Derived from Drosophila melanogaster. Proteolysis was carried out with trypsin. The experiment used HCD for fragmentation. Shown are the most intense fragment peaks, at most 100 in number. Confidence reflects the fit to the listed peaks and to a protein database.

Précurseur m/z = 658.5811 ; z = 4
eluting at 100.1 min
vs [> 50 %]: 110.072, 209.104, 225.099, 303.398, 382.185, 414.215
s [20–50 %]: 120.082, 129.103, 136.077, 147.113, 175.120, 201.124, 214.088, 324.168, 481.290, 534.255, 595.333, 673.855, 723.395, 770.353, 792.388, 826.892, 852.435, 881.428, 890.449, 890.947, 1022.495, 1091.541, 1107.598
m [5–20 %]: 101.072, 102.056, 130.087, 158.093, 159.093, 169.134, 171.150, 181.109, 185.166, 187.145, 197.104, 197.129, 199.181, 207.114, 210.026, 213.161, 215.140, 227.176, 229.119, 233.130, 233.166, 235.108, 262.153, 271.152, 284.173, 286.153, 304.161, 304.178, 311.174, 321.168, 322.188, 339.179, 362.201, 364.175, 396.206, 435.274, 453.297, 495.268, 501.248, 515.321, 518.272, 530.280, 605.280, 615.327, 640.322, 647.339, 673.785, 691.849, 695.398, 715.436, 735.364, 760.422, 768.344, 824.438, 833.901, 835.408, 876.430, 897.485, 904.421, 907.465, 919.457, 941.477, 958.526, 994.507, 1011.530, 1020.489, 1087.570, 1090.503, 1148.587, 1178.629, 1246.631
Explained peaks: 175.120 y1 +R, 534.255 y4 +PMM, 647.339 y5 +L, 760.422 y6 +L, 897.485 y7 +H, 1011.530 y8 +N, 1148.587 y9 +H, 691.849 y11++ +SF, 735.364 y12++ +S, 792.388 y13++ +N, 890.449 y15++ +PV, 271.152 b2 +RN, 481.290 b4 +PI, 595.333 b5 +N, 723.395 b6 +Q, 362.201 b6++, 852.435 b7 +E, 158.093 y1-NH3, 994.507 y8-NH3, 835.408 b7-NH3, 453.297 a4, 695.398 a6, 824.438 a7, 311.174 int PVN, 101.072 immonium Q, 102.056 immonium E, 110.072 immonium H, 120.082 immonium F, 890.947 y15++ 13C
Best match: RNPINQEPVNSSFHNHLLPMMR
Assignment confidence: probable, 90%
Modified residues: none
Elemental formula: C113H179N37O32S2
Calculated monoisotopic mass: 2630.2958 Da
Error: -0.2 ppm
Matched intensity: 32%
Backbone bonds with an ion: 15 of 21
Measured neutral mass: 2630.295 Da
Stretches of unproven order: R1-N2, P3-I4, P8-V9, S12-F13, P19-M21